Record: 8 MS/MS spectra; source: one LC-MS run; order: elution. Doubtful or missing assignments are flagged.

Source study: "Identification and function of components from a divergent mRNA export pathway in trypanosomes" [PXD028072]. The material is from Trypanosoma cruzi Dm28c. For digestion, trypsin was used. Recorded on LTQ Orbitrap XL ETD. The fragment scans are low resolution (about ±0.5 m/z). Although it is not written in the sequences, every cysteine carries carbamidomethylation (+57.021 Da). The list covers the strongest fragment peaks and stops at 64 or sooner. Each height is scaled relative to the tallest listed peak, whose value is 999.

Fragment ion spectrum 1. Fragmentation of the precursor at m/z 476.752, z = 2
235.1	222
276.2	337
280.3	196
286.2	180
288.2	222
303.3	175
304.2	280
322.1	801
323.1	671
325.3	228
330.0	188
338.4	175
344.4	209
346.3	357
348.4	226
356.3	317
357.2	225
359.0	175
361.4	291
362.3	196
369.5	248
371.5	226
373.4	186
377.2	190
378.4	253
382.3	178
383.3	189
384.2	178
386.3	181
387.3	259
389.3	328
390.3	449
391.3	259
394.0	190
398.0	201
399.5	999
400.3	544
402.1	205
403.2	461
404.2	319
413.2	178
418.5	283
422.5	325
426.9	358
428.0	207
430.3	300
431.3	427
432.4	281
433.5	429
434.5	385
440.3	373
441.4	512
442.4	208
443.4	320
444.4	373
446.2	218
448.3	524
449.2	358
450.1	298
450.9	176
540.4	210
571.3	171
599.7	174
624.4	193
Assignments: 276.2 (y2 +TR), 235.1 (b2 +FS), 448.3 (y4 or b4)
Top hit: FSRGGTATR (prob. 65%)

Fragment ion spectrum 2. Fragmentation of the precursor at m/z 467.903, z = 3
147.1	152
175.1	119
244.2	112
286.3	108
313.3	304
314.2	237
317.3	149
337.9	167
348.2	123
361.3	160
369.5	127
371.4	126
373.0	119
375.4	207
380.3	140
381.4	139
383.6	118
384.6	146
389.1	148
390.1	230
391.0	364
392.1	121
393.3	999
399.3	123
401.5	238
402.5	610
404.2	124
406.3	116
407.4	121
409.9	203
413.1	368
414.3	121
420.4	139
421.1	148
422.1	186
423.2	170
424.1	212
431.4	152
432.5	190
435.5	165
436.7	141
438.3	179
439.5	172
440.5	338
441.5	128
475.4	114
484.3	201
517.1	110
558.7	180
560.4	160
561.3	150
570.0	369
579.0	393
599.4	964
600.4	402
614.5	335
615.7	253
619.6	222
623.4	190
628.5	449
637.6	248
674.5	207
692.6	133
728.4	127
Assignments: no assignments
Top hit: no reliable match

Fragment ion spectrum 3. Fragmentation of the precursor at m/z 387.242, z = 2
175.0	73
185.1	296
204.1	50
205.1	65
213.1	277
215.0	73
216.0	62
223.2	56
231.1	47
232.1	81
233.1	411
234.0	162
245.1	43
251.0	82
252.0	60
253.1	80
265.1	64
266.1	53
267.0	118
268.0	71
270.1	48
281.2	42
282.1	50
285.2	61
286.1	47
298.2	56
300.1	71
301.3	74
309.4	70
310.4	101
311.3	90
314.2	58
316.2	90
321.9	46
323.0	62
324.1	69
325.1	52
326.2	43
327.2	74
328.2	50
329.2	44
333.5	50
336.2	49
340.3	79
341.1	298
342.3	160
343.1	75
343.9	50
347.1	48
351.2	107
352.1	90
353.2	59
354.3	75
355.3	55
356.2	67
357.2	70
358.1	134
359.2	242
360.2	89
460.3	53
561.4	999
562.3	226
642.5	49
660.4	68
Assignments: no assignments
Top hit: no confident match

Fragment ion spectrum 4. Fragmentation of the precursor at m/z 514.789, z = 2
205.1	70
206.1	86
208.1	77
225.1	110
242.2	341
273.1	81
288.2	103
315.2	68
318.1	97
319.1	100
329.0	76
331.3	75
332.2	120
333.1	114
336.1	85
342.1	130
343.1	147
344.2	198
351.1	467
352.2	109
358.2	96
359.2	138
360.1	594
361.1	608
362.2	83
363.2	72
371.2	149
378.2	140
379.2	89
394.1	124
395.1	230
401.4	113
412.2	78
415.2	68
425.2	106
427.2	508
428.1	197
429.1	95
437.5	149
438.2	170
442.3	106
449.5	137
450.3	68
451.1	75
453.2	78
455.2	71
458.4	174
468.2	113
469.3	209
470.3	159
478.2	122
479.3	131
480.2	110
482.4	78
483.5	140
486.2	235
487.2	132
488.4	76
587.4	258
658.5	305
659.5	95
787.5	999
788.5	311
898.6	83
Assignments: 288.2 (y2 +LR), 401.4 (y3 +L), 587.4 (y5 +GE), 658.5 (y6 +A), 787.5 (y7 +E), 458.4 (y8²⁺ +Q), 242.2 (b2 +LQ), 371.2 (b3 +E), 442.3 (b4 +A), 225.1 (b2-NH3), 425.2 (b4-NH3), 482.4 (b5-NH3), 343.1 (a3), 659.5 (y6 isotope), 788.5 (y7 isotope)
Top hit: LQEAGELLR (prob. 85%)

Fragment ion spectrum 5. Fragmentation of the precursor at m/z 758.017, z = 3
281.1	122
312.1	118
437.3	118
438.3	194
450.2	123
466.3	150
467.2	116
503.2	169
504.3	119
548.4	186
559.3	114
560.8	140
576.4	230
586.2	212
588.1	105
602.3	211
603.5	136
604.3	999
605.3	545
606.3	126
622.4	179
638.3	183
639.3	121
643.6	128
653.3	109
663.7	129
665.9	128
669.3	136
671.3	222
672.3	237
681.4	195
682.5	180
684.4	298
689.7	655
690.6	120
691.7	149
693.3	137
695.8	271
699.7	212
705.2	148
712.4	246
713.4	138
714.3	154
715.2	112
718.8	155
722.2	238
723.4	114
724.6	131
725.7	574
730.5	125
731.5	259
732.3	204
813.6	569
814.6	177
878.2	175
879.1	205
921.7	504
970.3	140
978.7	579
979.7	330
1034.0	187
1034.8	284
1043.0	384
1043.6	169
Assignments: no assignments
Top hit: no peptide assigned

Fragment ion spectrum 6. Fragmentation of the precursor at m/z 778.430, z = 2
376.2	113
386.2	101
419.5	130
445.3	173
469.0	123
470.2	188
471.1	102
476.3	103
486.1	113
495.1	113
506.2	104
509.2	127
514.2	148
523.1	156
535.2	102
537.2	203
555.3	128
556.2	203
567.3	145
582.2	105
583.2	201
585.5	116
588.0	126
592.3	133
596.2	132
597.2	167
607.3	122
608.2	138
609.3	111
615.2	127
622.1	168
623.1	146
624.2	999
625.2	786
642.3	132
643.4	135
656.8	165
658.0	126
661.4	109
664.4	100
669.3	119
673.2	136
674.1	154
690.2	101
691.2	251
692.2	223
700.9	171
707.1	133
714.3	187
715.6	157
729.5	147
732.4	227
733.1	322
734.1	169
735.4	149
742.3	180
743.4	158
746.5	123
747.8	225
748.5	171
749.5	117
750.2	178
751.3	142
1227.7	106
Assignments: no assignments
Top hit: none found

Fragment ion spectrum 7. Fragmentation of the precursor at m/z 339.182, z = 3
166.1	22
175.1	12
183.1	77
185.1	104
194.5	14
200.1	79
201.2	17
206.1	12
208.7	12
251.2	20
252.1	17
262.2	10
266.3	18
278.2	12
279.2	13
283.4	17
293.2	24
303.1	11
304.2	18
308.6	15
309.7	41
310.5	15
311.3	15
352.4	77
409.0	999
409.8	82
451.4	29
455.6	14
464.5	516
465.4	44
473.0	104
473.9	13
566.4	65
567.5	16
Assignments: no assignments
Top hit: none found

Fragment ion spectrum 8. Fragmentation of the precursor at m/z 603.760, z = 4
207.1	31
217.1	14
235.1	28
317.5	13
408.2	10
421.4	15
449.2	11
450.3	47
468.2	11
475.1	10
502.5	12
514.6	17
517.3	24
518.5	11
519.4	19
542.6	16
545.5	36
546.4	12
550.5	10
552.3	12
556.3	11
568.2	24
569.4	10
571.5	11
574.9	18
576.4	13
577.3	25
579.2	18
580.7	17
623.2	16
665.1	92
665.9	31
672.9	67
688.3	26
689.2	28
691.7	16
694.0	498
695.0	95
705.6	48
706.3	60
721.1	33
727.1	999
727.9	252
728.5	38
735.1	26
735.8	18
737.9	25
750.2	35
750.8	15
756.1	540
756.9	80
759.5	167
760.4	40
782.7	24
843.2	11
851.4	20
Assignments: 694.0 (y17³⁺), 727.1 (y18³⁺ +V), 756.1 (y19³⁺ +S), 235.1 (b2 +FS), 207.1 (a2)
Top hit: FSVSCM(ox)HGDMPQAERDEIMR (prob. 60%); or FSVSCMHGDMPQAERDEIM(ox)R (prob. 20%); or FSVSCMHGDM(ox)PQAERDEIMR (prob. 5%)
The peaks do not settle the modification site.